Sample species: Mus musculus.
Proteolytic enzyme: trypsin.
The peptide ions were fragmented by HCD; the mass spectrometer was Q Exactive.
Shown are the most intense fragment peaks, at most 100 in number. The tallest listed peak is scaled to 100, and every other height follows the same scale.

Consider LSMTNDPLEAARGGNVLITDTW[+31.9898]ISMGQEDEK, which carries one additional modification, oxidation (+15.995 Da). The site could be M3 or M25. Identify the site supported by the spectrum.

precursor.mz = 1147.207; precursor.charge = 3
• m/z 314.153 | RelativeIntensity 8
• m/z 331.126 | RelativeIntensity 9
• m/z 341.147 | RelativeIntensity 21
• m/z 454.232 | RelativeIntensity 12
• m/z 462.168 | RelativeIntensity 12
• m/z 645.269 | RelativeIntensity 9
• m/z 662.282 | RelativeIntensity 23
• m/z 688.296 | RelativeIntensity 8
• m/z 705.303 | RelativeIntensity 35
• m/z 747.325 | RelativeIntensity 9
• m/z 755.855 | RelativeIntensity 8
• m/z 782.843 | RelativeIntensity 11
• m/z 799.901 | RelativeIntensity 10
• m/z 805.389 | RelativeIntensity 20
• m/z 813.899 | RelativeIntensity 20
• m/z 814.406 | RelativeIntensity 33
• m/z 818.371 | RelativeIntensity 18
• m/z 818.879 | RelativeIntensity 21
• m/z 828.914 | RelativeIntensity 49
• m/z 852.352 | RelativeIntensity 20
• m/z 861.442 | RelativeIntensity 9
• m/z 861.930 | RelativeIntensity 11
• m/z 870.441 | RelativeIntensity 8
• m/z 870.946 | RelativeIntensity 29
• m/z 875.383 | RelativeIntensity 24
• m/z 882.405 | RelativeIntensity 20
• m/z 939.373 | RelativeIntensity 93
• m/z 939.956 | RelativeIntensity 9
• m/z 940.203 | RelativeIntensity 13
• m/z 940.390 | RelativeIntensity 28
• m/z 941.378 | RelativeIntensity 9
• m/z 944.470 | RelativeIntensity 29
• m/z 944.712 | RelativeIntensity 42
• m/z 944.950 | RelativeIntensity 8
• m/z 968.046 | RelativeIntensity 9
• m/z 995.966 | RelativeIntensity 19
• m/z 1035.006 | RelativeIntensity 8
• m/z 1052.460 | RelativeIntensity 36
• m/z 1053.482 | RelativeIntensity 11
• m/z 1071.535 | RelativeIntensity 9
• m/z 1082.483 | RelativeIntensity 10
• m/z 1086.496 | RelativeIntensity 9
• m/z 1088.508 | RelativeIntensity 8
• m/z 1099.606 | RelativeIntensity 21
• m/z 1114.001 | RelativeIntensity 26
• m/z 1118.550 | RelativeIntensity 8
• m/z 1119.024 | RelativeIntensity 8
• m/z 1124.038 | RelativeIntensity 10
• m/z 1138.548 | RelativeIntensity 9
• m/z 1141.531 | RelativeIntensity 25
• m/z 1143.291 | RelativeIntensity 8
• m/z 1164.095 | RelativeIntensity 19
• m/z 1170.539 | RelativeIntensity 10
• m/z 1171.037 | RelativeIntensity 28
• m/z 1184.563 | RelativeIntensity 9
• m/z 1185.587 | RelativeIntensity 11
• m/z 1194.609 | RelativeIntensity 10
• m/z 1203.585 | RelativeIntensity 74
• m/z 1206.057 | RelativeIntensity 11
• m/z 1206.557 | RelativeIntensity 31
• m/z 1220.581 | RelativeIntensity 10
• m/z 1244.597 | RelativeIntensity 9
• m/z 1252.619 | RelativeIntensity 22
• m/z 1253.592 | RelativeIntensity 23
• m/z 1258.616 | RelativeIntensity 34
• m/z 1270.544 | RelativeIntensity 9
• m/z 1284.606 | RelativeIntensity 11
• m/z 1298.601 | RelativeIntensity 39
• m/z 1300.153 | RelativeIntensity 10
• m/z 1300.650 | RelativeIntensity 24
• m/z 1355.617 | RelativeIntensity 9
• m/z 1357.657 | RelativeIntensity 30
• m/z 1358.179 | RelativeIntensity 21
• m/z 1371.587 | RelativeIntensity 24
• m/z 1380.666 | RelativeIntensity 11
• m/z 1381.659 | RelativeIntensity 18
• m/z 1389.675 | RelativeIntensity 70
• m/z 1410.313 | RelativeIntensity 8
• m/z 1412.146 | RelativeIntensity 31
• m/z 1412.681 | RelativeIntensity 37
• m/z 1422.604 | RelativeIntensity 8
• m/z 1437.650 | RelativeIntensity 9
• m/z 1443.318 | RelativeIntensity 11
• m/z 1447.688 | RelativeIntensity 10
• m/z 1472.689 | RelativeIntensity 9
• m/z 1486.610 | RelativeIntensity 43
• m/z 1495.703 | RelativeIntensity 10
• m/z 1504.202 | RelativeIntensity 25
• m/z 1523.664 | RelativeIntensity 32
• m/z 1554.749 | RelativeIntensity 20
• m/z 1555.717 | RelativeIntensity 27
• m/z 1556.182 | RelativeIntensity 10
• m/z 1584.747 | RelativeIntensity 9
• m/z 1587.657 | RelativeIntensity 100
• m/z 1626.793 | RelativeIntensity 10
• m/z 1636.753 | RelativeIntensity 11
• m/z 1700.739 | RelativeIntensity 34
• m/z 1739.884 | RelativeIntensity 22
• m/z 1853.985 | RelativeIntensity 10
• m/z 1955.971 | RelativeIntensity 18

The residue carrying it is M25: LSMTNDPLEAARGGNVLITDTW[+31.9898]ISM[+15.9949]GQEDEK. Supporting ion data: y8 at 939.373, y25++ at 1389.675 and y13 at 1587.657. Fit: M25, not M3.

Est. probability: 0.90
Marked peaks:
  1587.657 y13
  939.373 y8
  1389.675 y25++
  1486.610 y12
  1052.460 y9
  705.303 y6
  1700.739 y14
  814.406 b16++ M+1
  1523.664 y13-CH4SO
  1141.531 precursor-NH3+++
  1504.202 y27++
  875.383 y8-CH4SO
  1371.587 y11
  662.282 b6
  1739.884 b17
  1554.749 y28++
  813.899 b16++
  852.352 y7
  805.389 b16-NH3++
  462.168 MTND internal
  1284.606 y23++
  1185.587 b22-H2O++
  1380.666 y25-H2O++
  861.930 b17-NH3++
  1626.793 b16
  1495.703 y27-NH3++
  861.442 b17-H2O++
  1270.544 y10
  1184.563 y21++
  331.126 TND internal
  870.441 b17++
  314.153 b3-H2O
  1422.604 y12-CH4SO
  755.855 b15-NH3++
  1035.006 b20++